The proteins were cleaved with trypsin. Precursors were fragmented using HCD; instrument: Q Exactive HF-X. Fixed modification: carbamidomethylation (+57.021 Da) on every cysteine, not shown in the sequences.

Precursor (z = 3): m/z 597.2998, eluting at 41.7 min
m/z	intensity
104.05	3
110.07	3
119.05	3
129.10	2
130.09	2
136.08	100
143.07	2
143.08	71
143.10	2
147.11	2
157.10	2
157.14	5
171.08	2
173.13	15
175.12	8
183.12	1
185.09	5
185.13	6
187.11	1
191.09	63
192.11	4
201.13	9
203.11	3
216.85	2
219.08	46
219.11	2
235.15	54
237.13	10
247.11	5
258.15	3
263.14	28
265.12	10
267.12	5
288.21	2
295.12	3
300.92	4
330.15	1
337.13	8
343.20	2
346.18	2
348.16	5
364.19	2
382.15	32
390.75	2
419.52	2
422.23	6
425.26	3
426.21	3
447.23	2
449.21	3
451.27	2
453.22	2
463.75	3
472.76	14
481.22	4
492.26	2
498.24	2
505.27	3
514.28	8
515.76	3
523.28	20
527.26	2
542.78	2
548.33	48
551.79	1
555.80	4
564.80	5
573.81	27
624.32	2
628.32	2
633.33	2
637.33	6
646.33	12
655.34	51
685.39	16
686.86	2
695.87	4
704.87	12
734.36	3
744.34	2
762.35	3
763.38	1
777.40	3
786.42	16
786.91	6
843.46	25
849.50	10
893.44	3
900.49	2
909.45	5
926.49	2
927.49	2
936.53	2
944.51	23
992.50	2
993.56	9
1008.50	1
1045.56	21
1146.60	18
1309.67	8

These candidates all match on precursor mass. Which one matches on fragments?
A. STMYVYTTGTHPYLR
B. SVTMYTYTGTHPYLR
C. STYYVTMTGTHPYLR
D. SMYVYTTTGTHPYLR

It's D: SMYVYTTTGTHPYLR.

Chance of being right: 0.99
Peak assignments:
175.12 y1 +R
288.21 y2 +L
451.27 y3 +Y
548.33 y4 +P
685.39 y5 +H
343.20 y5(2+)
843.46 y7 +GT
422.23 y7(2+)
944.51 y8 +T
472.76 y8(2+)
1045.56 y9 +T
523.28 y9(2+)
1146.60 y10 +T
573.81 y10(2+)
1309.67 y11 +Y
655.34 y11(2+)
704.87 y12(2+) +V
219.08 b2 +SM
382.15 b3 +Y
481.22 b4 +V
926.49 y8-H2O
463.75 y8-H2O(2+)
514.28 y9-H2O(2+)
564.80 y10-H2O(2+)
646.33 y11-H2O(2+)
695.87 y12-H2O(2+)
777.40 y13-H2O(2+)
191.09 a2
453.22 a4
185.09 internal TT-H2O
203.11 internal TT
235.15 internal YV-CO
237.13 internal YT-CO
247.11 internal YT-H2O
263.14 internal YV
265.12 internal YT
267.12 internal MY-CO
295.12 internal MY
346.18 internal VYT-H2O
364.19 internal VYT
426.21 internal YVY
527.26 internal YVYT
104.05 M immonium
110.07 H immonium
136.08 Y immonium
927.49 y8-H2O iso1